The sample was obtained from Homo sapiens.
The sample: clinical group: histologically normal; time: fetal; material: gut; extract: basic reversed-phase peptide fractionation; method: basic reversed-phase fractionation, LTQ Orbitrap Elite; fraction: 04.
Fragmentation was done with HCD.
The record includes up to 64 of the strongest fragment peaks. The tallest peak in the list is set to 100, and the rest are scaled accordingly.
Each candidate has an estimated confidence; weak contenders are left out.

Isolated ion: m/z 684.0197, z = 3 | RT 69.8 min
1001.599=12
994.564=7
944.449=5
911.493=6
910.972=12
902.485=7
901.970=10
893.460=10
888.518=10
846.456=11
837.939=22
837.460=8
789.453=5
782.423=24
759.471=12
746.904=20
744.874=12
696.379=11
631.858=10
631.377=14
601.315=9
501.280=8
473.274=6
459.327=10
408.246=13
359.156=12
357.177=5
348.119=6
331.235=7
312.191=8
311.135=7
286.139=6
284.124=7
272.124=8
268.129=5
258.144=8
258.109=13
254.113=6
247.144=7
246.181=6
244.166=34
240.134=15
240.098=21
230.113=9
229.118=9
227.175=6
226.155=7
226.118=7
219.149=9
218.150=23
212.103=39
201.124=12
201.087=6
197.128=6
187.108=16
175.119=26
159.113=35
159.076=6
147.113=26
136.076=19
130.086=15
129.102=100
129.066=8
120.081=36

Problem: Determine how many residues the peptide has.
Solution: The peptide has 18 residues.

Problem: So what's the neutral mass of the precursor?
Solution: Take the m/z, subtract 1.00728, multiply what remains by 3, and you get 2049.037 Da.

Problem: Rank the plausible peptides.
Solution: (carb)-SVEQATENFLEKGDKIAK
Probability: 99%

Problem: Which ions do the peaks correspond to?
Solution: y1-18 129.102, b2-18 212.103, immonium F 120.081, y1 147.113, y14^2+ 782.423, y2 218.150, y15-17^2+ 837.939, EQ-18 internal 240.098, y13^2+ 746.904, EK-18 internal 240.134, y1-17 130.086, y6 631.377, EQ internal 258.109, y7 759.471, y2-17 201.124, y16^2+ 910.972, b3 359.156, y9 1001.599, y15^2+ 846.456, y12^2+ 696.379, y8 888.518, y16-18^2+ 901.970, y11^2+ 631.858, y4 459.327, b2 230.113, VE internal 229.118, EK internal 258.144, y3 331.235, VEQ internal 357.177

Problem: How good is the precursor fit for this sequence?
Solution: The m/z calculates to 684.0199, so the error is -0.3 ppm.

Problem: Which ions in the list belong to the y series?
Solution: y1, y2, y3, y4, y6, y7, y8, y9, y11, y12, y13, y14, y15 and y16.

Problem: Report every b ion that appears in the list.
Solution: b2 and b3.